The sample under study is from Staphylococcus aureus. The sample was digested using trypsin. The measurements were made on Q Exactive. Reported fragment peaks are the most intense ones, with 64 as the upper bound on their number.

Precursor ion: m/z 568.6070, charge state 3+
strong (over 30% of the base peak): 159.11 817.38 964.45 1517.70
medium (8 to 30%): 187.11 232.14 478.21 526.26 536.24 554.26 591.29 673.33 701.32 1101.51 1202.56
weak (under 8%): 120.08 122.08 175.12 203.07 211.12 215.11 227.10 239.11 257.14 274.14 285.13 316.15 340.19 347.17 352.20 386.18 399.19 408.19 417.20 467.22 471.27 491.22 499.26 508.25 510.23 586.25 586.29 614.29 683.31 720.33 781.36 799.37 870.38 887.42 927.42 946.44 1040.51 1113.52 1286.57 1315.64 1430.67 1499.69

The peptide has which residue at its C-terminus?
Arginine [R].

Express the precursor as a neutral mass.
The m/z less the proton mass (1.00728), all multiplied by 3, is 1702.799 Da.

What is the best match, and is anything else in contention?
{"SVSDLTHFPEIMDGR": "very high, 99%"}

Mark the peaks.
120.08	imm. F
159.11	a2
175.12	y1
187.11	b2
203.07	SD internal
211.12	TH-CO internal
215.11	y2-NH3
227.10	PE internal
232.14	y2
239.11	TH internal
257.14	HF-CO internal
274.14	b3
285.13	HF internal
316.15	SDL internal
340.19	PEI internal
347.17	y3
352.20	LTH internal
386.18	THF internal
417.20	SDLT internal
467.22	DLTH internal
478.21	y4
499.26	LTHF internal
586.25	PEIMD internal
591.29	y5
720.33	y6
799.37	y7-H2O
817.38	y7
887.42	b8
946.44	y8-H2O
964.45	y8
1101.51	y9
1113.52	b10
1202.56	y10
1315.64	y11
1430.67	y12
1499.69	y13-H2O
1517.70	y13

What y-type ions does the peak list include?
y1, y2, y3, y4, y5, y6, y7, y8, y9, y10, y11, y12 and y13.

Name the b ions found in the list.
b2, b3, b8 and b10.